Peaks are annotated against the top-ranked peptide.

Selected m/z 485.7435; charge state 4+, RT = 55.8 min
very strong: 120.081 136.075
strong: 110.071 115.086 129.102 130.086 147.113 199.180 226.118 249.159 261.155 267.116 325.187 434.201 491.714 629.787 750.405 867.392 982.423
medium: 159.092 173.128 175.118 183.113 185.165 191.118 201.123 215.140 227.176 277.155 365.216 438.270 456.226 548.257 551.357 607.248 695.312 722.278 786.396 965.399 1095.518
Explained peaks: y1 = 147.113, y2 = 261.155, y7 = 867.392, y7^2 = 434.201, y8 = 982.423, y8^2 = 491.714, y9 = 1095.518, y9^2 = 548.257, y10^2 = 629.787, y11^2 = 695.312, b2 = 227.176, b5 = 551.357, y1-18 = 129.102, y1-17 = 130.086, y8-17 = 965.399, a2 = 199.180, int(PQ) = 226.118, int(YL-28) = 249.159, int(YL) = 277.155, int(PQV) = 325.187, int(LPQV) = 438.270, int(PQVM) = 456.226, imm. Y = 136.075
Rank 1: LLPQVMYLDGYDRDNK
Posterior probability: 99%
Mods: none | Formula: C86H134N22O27S | Share of listed intensity explained: 71% | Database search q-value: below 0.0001 | Protein match: Acidic leucine-rich nuclear phosphoprotein 32 family member A (Anp32a, O35381) | Protein's organism: Mus musculus | Measured neutral mass: 1938.945 Da | Order not fixed by the main ion series: P3-V5, G10-D14

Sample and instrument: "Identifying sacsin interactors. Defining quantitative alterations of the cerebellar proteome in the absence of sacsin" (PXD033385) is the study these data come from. The study covers Homo sapiens and Mus musculus. Recorded for this sample: strain: C57BL/6; material: cerebellum; genotype: wild type; extract: whole tissue lysate (8 M urea); method: Orbitrap Exploris 480. Proteins were cut into peptides with trypsin. The technique used to fragment the peptides was HCD.